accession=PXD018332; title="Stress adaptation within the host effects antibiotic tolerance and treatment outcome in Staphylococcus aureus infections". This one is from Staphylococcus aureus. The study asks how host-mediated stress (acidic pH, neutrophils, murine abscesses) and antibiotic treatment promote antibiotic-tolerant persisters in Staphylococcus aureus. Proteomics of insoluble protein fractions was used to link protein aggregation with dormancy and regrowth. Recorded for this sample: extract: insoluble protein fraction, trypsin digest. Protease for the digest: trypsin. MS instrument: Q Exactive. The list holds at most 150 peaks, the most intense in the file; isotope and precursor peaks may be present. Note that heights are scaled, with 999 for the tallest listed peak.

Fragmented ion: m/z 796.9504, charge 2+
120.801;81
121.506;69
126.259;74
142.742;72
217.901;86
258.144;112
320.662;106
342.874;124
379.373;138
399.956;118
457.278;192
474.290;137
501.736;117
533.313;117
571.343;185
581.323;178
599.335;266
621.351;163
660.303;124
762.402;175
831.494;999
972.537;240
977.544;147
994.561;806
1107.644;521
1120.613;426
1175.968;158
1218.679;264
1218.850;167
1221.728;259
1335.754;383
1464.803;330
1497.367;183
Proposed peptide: KEDLIYPIFVVEK
Match confidence: 0.99
Alternatives: none found
PTMs: none; Elemental formula: C77H121N15O21; Theoretical neutral mass: 1591.8861 Da; Mass error: +0.1 ppm; Backbone bonds with an ion: 8 of 12; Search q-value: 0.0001
Peak assignments:
b2	258.144
int. PIFV	457.278
y4	474.290
a5	571.343
b5-H2O	581.323
b5	599.335
y5	621.351
b6	762.402
y7	831.494
b8	972.537
y8	994.561
y9	1107.644
b10	1218.679
y11	1335.754
y12	1464.803